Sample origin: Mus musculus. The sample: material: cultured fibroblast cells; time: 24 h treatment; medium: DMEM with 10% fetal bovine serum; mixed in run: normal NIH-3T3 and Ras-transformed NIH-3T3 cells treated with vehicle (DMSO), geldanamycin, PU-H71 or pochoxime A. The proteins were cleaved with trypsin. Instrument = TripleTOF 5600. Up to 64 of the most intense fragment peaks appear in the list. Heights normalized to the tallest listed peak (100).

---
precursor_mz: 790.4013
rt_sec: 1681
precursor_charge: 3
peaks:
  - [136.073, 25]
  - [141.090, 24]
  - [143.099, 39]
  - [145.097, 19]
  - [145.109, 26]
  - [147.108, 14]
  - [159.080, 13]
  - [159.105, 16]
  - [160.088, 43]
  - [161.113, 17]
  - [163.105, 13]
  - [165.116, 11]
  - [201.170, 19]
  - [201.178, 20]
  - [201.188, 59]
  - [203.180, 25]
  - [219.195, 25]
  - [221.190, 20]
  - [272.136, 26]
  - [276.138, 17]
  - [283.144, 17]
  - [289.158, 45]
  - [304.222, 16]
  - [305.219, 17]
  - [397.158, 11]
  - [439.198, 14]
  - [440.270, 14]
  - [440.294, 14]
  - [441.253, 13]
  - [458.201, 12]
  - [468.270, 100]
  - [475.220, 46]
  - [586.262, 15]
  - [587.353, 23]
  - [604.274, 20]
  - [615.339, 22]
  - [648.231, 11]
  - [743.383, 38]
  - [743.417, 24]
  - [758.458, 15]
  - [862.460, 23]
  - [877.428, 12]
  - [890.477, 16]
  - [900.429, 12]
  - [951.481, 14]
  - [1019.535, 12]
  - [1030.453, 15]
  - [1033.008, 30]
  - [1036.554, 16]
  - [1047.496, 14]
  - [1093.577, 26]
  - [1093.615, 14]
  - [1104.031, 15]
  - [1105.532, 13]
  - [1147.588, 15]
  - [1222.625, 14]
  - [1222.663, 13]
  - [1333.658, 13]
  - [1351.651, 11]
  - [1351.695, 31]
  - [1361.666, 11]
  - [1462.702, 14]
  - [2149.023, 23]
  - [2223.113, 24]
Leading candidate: [iTRAQ8plex]-YFQFQEEGK[iTRAQ8plex]EGENR (prob. 99%)
Modifications: an iTRAQ 8-plex tag on the N-terminus and an iTRAQ 8-plex tag on K9
Elemental formula: C91[13C]14H157N27[15N]2O33
Theoretical neutral mass: 2368.1909 Da
Mass error: -3.7 ppm
Bond coverage: 11 of 13
Protein match: Actin-related protein 2/3 complex subunit 2 (Arpc2, Q9CVB6)
Fragment assignments:
136.073,Y immonium
272.136,y2-NH3
289.158,y2
458.201,y4-NH3
468.270,b1
475.220,y4
586.262,y5-H2O
587.353,a2
604.274,y5
615.339,b2
743.417,b3
890.477,b4
951.481,y13²⁺
1019.535,y6-NH3
1036.554,y6
1093.577,y7
1147.588,b6
1222.625,y8
1333.658,b8
1351.695,y9
1462.702,y10-NH3